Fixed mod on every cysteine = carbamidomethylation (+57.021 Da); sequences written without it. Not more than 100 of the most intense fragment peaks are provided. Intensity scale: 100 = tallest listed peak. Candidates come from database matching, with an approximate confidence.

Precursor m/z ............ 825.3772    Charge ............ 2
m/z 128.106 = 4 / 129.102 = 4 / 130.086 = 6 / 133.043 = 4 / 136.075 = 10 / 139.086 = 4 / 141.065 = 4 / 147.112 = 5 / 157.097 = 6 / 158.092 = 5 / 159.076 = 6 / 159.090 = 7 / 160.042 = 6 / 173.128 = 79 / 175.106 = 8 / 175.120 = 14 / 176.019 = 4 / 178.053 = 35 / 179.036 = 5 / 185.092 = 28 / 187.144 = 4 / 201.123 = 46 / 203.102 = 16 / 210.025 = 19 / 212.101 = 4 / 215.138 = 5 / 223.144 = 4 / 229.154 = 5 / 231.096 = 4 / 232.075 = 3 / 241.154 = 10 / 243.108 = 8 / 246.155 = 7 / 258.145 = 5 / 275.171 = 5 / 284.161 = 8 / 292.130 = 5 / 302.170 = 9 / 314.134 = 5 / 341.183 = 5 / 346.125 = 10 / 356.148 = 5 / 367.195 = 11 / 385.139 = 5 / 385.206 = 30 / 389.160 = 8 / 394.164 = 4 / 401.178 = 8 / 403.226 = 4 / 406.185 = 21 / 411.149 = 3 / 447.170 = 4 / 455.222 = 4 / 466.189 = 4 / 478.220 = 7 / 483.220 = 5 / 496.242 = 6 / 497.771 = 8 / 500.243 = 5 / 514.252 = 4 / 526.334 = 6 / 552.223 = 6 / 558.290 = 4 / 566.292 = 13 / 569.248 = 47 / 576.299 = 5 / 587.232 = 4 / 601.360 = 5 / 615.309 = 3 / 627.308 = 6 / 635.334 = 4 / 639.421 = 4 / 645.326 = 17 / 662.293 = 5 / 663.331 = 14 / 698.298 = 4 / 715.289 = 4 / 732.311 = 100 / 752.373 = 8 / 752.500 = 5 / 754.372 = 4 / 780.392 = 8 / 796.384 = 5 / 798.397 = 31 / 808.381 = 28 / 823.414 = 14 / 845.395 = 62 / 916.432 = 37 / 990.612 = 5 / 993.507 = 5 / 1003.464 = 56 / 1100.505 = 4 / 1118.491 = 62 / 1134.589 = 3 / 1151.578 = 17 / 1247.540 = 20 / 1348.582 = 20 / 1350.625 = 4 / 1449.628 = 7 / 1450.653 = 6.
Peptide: SLTSEDTAIYYCAR
Est. probability: 85%
Alternative assignments: SLTSEDTALYYCAR (prob. 15%)
I/L variants: identical fragment masses.
PTMs: only the fixed ones | Monoisotopic mass: 1648.7403 Da | Mass error: -0.3 ppm | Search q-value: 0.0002 | Measured neutral mass: 1648.740 Da | Peptide ends: one end was not made by the enzyme
Fragment ions (first sequence): Imm-C(cam) (133.043) | Imm-Y (136.075) | y1-NH3 (158.092) | a2 (173.128) | y1 (175.120) | internal LT-CO (187.144) | b2 (201.123) | internal LT (215.138) | internal CA (232.075) | y2 (246.155) | b3-H2O (284.161) | b3 (302.170) | internal EDT (346.125) | y3-NH3 (389.160) | y3 (406.185) | y4-NH3 (552.223) | y4 (569.248) | y5-NH3 (715.289) | y5 (732.311) | y6 (845.395) | y7 (916.432) | y11 (1348.582) | y12 (1449.628)

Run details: Sample species: Mus musculus. Sample details: strain: C57BL/6J; material: testis; time: 8 weeks of age; extract: calmodulin immunoprecipitation eluate. The proteins were cleaved with trypsin. Tandem mass spectra were obtained on Q Exactive HF. The peak lists were processed by MaxQuant, which moves fragments of known charge to their 1+ m/z.